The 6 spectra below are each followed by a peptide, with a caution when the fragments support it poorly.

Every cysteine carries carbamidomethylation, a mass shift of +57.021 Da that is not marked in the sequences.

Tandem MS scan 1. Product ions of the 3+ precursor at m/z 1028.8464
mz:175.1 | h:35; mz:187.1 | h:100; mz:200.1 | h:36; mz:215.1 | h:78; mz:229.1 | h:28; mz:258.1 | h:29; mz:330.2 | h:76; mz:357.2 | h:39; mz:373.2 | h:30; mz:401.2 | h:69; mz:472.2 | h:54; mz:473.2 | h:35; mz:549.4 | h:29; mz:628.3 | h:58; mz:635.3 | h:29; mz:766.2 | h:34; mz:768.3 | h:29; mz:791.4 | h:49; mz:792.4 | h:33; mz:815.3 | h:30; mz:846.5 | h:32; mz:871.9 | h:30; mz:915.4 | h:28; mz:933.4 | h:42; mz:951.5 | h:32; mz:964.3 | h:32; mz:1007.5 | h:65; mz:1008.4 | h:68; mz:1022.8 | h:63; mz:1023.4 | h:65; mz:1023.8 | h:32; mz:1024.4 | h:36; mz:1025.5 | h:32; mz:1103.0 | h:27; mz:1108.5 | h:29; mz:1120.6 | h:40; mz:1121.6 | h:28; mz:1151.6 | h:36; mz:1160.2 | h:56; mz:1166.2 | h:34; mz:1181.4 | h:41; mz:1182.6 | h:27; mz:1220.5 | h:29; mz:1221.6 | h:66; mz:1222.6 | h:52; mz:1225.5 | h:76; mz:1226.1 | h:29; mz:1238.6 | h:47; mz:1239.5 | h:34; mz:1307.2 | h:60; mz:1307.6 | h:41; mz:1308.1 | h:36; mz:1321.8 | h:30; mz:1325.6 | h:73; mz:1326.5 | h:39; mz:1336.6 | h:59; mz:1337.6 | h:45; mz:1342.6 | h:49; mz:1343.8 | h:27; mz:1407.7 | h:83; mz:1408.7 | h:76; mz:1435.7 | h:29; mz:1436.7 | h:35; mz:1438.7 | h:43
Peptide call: DVDAAYMN[Deamidated]KVELQAKADTLTDEINFLR
P(correct): 50%
Other candidates: DVDAAYMNKVELQ[Deamidated]AKADTLTDEINFLR (prob. 35%)
Ions assigned for the leading candidate:
- y1, 175.1
- y4, 549.4
- y6, 791.4
- y8, 1007.5
- y9, 1120.6
- y10, 1221.6
- y11, 1336.6
- y12, 1407.7
- y13++, 768.3
- y19++, 1103.0
- y20++, 1160.2
- y21++, 1225.5
- y22++, 1307.2
- y22+++, 871.9
- y23++, 1342.6
- y25++, 1435.7
- b2, 215.1
- b3, 330.2
- b4, 401.2
- b5, 472.2
- b6, 635.3
- b7, 766.2
- b10, 1108.5
- b24++, 1325.6
- b25+++, 933.4
- b11-NH3, 1220.5
- a2, 187.1
- parent-H2O+++, 1022.8
- y9 isotope, 1121.6
- y10 isotope, 1222.6
- y11 isotope, 1337.6
- y12 isotope, 1408.7

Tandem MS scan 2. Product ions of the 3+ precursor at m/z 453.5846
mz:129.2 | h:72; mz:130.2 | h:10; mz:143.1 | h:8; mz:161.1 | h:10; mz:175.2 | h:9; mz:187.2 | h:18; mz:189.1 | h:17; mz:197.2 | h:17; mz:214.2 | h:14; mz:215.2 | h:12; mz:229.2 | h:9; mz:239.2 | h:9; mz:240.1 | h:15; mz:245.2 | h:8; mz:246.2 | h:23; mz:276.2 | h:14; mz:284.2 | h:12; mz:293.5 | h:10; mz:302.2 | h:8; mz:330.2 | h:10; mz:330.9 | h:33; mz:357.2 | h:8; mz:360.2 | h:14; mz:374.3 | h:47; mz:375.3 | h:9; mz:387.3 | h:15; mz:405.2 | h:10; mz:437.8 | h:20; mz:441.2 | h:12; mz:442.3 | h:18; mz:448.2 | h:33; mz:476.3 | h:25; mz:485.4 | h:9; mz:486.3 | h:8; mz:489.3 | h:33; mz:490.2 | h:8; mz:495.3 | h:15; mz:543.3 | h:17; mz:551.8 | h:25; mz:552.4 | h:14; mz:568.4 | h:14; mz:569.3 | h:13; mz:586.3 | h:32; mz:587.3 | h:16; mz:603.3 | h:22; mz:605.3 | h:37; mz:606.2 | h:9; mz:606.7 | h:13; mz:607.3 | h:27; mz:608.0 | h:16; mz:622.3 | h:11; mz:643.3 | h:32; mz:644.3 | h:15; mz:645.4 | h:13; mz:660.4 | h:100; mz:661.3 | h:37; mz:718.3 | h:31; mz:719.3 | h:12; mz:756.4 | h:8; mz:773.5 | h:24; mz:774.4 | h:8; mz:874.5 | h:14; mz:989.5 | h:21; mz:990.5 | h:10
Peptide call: KQLDTLGNDKGR[Methyl]
P(correct): 55%
Other candidates: KQLDTLGNDK[Methyl]GR (prob. 25%); KQLDTLGND[Methyl]KGR (prob. 10%)
Protein: Keratin, type II cytoskeletal 4 (KRT4, P19013)
Residues: 197-208
Ions assigned for the leading candidate:
- y1, 189.1
- y2, 246.2
- y3, 374.3
- y4, 489.3
- y4++, 245.2
- y5, 603.3
- y5++, 302.2
- y6, 660.4
- y6++, 330.9
- y7, 773.5
- y7++, 387.3
- y8, 874.5
- y8++, 437.8
- y9, 989.5
- y9++, 495.3
- y10++, 551.8
- b2++, 129.2
- b4, 485.4
- b5, 586.3
- b7, 756.4
- y3-NH3, 357.2
- b2-H2O, 239.2
- b2-NH3, 240.1
- b5-H2O, 568.4
- a2 or y2-NH3, 229.2
- y3 isotope, 375.3
- y4 isotope, 490.2
- b5 isotope, 587.3
- y6 isotope, 661.3
- y7 isotope, 774.4
- y9 isotope, 990.5

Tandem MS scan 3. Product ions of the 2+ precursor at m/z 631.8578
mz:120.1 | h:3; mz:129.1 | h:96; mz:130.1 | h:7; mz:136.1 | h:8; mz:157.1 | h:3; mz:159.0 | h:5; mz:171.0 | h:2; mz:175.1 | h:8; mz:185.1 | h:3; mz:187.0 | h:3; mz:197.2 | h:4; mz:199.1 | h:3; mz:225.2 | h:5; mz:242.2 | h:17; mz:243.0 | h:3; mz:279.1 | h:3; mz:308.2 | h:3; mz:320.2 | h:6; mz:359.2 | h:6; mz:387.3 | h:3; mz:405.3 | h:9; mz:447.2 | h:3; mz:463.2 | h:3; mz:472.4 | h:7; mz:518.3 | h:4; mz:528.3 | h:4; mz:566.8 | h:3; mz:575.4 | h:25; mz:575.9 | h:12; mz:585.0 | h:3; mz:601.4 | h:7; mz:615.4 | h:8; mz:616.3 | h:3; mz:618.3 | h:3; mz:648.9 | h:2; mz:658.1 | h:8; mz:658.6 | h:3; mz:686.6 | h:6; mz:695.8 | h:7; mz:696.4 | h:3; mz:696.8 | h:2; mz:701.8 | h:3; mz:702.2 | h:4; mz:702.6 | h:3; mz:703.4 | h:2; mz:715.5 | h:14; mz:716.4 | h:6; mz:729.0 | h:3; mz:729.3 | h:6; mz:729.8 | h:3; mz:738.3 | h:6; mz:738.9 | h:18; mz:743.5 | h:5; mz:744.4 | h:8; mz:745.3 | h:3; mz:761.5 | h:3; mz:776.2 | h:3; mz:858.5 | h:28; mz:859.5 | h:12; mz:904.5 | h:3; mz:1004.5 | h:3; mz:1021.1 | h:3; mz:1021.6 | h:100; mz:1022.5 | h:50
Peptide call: LKYE[Methyl]NELALR
P(correct): 60%
Other candidates: LKYENE[Methyl]LALR (prob. 30%)
Ions assigned for the leading candidate:
- y1, 175.1
- y3, 359.2
- y4, 472.4
- y5, 601.4
- y6, 715.5
- y7, 858.5
- y8, 1021.6
- y9++, 575.4
- b2, 242.2
- b3, 405.3
- b7, 904.5
- y8-NH3, 1004.5
- b2-NH3, 225.2
- b3-H2O, 387.3
- Imm-Y, 136.1
- y6 isotope, 716.4
- y7 isotope, 859.5
- y8 isotope, 1022.5

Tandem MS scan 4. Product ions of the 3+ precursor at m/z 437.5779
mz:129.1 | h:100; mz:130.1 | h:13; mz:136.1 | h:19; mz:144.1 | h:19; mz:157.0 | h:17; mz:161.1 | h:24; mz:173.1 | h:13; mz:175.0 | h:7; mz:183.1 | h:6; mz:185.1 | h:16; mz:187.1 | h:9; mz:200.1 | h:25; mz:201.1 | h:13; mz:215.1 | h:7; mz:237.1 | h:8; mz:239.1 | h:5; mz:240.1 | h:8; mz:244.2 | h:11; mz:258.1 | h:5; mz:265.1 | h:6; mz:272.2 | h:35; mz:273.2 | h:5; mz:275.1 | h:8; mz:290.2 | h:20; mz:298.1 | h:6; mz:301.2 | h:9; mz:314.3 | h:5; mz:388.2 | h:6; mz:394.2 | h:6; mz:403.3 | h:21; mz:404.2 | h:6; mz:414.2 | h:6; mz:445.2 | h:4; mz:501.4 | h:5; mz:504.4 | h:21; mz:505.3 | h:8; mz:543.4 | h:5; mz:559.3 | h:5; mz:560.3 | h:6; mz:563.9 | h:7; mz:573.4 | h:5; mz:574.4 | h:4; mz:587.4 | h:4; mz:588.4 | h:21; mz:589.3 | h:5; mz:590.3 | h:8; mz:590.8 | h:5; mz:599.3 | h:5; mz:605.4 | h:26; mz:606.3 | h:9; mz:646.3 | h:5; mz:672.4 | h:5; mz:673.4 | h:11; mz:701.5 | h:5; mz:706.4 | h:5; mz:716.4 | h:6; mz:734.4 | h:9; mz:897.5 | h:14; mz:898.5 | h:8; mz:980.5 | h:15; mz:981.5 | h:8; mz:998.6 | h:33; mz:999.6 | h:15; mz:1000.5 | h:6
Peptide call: LAKTYETTLE[Methyl]K
P(correct): 90%
Chemical formula: C59H99N13O20
Share of listed intensity explained: 55%
Cleavages seen: 9 of 10
Protein: Albumin (ALB, P02768)
Residues: 373-383
Ions assigned:
- y2, 290.2
- y3, 403.3
- y4, 504.4
- y5, 605.4
- y6, 734.4
- y7, 897.5
- y8, 998.6
- y9++, 563.9
- y10++, 599.3
- b2, 185.1
- b4, 414.2
- b6, 706.4
- y1-H2O, 129.1
- y2-H2O, 272.2
- y5-H2O, 587.4
- y6-H2O, 716.4
- y8-H2O, 980.5
- b3++ or a2, 157.0
- Imm-Y, 136.1
- y4 isotope, 505.3
- y5 isotope, 606.3
- y7 isotope, 898.5
- y8 isotope, 999.6

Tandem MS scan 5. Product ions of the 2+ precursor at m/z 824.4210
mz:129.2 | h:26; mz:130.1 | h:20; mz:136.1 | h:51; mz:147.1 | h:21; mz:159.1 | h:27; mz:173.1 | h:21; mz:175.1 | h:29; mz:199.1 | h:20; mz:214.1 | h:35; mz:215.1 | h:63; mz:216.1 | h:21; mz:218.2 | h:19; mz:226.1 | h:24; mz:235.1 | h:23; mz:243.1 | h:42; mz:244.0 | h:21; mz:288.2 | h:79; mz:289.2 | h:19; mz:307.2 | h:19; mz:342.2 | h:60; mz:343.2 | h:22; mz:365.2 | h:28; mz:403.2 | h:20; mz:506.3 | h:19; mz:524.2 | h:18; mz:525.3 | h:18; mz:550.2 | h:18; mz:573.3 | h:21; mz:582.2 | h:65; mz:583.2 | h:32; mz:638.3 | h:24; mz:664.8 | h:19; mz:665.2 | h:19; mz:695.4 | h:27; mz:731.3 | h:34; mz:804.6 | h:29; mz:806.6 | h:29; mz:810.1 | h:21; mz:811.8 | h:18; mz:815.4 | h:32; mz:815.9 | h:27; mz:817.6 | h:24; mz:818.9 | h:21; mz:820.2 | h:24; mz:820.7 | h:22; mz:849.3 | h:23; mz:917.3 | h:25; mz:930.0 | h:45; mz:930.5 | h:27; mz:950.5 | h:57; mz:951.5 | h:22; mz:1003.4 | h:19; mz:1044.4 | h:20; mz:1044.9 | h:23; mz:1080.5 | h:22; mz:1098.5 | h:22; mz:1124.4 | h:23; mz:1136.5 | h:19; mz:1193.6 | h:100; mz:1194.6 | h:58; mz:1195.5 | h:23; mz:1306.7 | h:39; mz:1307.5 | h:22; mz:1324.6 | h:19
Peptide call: VNQIGSVTE[Methyl]SLQACK
P(correct): 75%
Other candidates: VNQIGSVTE[Methyl]SIQACK (prob. 15%)
Ions assigned for the leading candidate:
- y1, 147.1
- y2, 307.2
- y4, 506.3
- y7, 849.3
- y8, 950.5
- y9++, 525.3
- y10, 1136.5
- y11, 1193.6
- y12, 1306.7
- b2, 214.1
- b3, 342.2
- y1-H2O, 129.2
- b6-NH3, 582.2
- b13-NH3, 1324.6
- parent-H2O++, 815.4
- b6-NH3 isotope, 583.2
- y8 isotope, 951.5
- y11 isotope, 1194.6
- y12 isotope, 1307.5

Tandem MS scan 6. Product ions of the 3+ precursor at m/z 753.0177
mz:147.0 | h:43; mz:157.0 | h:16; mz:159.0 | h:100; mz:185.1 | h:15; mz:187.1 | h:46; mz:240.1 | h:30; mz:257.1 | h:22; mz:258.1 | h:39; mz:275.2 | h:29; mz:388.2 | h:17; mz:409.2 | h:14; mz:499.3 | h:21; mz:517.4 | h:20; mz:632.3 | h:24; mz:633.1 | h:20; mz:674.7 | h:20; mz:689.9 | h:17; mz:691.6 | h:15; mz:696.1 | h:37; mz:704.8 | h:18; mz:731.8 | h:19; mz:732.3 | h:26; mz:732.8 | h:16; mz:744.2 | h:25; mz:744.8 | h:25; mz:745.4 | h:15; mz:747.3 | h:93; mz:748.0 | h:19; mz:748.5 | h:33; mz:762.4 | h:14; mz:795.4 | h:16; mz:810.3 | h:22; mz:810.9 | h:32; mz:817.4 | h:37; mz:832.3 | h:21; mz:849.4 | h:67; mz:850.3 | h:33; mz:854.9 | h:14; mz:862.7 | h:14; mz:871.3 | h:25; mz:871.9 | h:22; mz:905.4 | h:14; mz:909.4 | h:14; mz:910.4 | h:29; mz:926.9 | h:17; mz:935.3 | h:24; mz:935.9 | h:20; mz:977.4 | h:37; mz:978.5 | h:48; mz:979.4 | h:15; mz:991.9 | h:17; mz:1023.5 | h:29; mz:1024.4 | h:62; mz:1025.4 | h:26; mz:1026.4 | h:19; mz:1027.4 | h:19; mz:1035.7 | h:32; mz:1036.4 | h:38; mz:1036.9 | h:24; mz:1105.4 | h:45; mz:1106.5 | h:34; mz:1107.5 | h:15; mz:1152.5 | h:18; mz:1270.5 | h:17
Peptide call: SVEDRFDQQKNDYDQ[Deamidated]LQK
P(correct): 95%
Chemical formula: C95H145N27O37
Share of listed intensity explained: 58%
Cleavages seen: 13 of 17
Protein: Desmoplakin (DSP, P15924)
Residues: 1127-1144
Ions assigned:
- y1, 147.0
- y2, 275.2
- y3, 388.2
- y4, 517.4
- y5, 632.3
- y6, 795.4
- y7, 910.4
- y8, 1024.4
- y9, 1152.5
- y11++, 704.8
- y12++, 762.4
- y16++, 1036.4
- b2, 187.1
- b7, 849.4
- b8, 977.4
- b9, 1105.4
- b11++, 674.7
- b12++, 732.3
- b14++, 871.3
- b15++, 935.3
- b16++, 991.9
- y2-H2O, 257.1
- y2-NH3, 258.1
- y4-H2O, 499.3
- b7-NH3, 832.3
- a2, 159.0
- parent-H2O+++, 747.3
- b7 isotope, 850.3
- y8 isotope, 1025.4
- b9 isotope, 1106.5

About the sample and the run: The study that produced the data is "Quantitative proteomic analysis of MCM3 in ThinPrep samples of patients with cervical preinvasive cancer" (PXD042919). The sample was prepared from Homo sapiens. Peptides were generated by digestion with trypsin. Fragment masses are of low resolution, good to about 0.5 m/z.